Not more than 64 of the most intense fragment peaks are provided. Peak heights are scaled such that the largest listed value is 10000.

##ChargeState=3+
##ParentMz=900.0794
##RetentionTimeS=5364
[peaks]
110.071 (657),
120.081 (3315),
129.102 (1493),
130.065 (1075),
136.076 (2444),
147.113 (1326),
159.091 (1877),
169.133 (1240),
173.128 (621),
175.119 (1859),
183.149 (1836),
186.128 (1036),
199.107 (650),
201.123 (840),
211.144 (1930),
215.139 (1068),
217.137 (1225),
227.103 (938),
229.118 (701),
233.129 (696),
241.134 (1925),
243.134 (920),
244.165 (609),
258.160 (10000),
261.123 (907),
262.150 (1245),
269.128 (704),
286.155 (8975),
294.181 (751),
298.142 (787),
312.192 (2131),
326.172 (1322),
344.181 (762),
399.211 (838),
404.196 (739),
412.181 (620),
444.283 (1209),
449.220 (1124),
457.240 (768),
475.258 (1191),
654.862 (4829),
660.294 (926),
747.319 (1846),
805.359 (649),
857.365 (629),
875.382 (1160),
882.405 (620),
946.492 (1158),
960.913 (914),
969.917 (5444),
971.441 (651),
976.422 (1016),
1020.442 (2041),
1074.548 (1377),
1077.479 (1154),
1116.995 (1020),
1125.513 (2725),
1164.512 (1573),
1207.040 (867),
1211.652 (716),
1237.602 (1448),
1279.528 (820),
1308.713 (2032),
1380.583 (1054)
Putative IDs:
- WVYPLTPEANFTDSTTQSC(+57.02)THSR | 99%
Modified residues: carbamidomethylation on C19; Monoisotopic mass: 2697.2129 Da; Error: +1.3 ppm; Intensity explained: 68%; Backbone bonds with an ion: 15 of 22; From protein: Translation initiation factor eIF2B subunit epsilon (EIF2B5, Q13144); Residues: 317-339; Observed mass: 2697.216 Da
Assigned peaks:
110.071,Imm-H
120.081,Imm-F
136.076,Imm-Y
159.091,Imm-W
175.119,y1
183.149,int PL-CO
199.107,int TP
211.144,int PL
215.139,int LT
227.103,int PE
233.129,int YP-CO
258.160,a2
261.123,int YP
262.150,y2
286.155,b2
294.181,int PLT-H2O
298.142,int PEA
312.192,int PLT
399.211,y3
412.181,int PEAN
449.220,b3
475.258,int YPLT
660.294,y5
747.319,y6
857.365,y7-H2O
875.382,y7
960.913,y17-H2O 2+
969.917,y17 2+
976.422,y8
1020.442,y18 2+
1077.479,y9
1116.995,y20-NH3 2+
1125.513,y20 2+
1164.512,y10
1207.040,y21 2+
1279.528,y11
1380.583,y12

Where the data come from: Species in the dataset: Homo sapiens and Mus musculus. Sample details: material: pancreatic islets. Proteins were cut into peptides with trypsin. Acquired on Q Exactive with HCD.